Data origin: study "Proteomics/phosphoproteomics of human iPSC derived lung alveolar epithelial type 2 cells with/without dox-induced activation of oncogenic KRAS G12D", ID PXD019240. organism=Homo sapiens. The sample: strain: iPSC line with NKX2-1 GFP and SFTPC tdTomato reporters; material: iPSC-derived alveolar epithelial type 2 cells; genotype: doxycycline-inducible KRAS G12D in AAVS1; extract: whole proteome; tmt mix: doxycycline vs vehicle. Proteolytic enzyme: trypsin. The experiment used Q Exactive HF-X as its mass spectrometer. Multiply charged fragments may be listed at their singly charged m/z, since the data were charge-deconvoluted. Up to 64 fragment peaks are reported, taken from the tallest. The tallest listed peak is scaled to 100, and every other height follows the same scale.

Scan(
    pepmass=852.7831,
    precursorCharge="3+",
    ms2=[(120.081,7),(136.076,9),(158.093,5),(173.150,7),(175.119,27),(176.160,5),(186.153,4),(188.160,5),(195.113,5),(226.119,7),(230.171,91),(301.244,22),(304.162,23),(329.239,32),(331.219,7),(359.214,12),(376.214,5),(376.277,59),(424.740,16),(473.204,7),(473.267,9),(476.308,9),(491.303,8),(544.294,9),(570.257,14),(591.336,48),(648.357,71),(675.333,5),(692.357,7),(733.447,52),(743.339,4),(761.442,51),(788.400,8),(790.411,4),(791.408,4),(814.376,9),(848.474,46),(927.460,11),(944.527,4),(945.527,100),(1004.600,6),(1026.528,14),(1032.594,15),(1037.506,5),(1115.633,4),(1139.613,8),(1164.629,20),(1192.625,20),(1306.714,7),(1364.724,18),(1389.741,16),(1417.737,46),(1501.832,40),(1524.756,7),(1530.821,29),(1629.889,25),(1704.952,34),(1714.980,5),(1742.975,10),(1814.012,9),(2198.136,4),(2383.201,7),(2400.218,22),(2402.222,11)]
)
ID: (tmt)-EANMK(tmt)C(cam)PQIVIAFYEER
Confidence: high
Not ruled out: none found
Modified residues: a TMT 6/10/11-plex tag on the N-terminus, a TMT 6/10/11-plex tag on K5 and carbamidomethylation on C6; Molecular formula: C108[13C]8H184N26[15N]2O32S2; Share of listed intensity explained: 39%; Bond coverage: 12 of 16; Protein match: Chromobox protein homolog 3 (CBX3, Q13185); Location: 155-171; Order taken from the database: A2-N3, P7-Q8, F13-E15
Interpreted peaks: y1+ at 175.119 | y2+ at 304.162 | y5+ at 743.339 | y6+ at 814.376 | y7+ at 927.460 | y8+ at 1026.528 | y9+ at 1139.613 | y11+ at 1364.724 | y12+ at 1524.756 | y16+ at 2198.136 | b1+ at 359.214 | b3+ at 544.294 | b4+ at 675.333 | b5+ at 1032.594 | b6+ at 1192.625 | b8+ at 1417.737 | b9+ at 1530.821 | b10+ at 1629.889 | b11+ at 1742.975 | b12+ at 1814.012 | y1-NH3+ at 158.093 | a1+ at 331.219 | a5+ at 1004.600 | a6+ at 1164.629 | a8+ at 1389.741 | a11+ at 1714.980 | immonium F at 120.081 | immonium Y at 136.076 | whole tag at 230.171